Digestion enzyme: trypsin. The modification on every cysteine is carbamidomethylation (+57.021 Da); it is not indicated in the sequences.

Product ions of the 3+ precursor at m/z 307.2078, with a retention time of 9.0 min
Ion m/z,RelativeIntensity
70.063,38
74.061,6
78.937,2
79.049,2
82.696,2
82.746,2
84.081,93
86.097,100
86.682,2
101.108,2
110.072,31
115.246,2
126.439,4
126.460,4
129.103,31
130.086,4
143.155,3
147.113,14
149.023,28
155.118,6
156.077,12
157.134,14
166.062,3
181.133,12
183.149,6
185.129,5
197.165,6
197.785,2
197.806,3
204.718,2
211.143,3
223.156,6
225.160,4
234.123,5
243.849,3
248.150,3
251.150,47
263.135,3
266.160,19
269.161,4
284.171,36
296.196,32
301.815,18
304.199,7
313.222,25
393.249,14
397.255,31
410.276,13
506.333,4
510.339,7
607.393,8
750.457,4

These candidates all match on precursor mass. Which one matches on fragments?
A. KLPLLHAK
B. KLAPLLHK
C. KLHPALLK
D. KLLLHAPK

Option B.

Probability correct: 99%
Annotated peaks: immonium P at 70.063 | y1 2+ at 74.061 | immonium K-NH3 at 84.081 | immonium L/I at 86.097 | a1 at 101.108 | immonium H at 110.072 | y1-H2O at 129.103 | y1-NH3 at 130.086 | y1 at 147.113 | int(LA-CO) at 157.134 | int(PL-CO) at 183.149 | int(LA) at 185.129 | int(PL) at 211.143 | int(LH-CO) at 223.156 | b2-NH3 at 225.160 | int(LH) at 251.150 | y2-H2O at 266.160 | y2 at 284.171 | b3-NH3 at 296.196 | y5 2+ at 304.199 | b3 at 313.222 | b4-NH3 at 393.249 | y3 at 397.255 | b4 at 410.276 | b5-NH3 at 506.333 | y4 at 510.339 | y5 at 607.393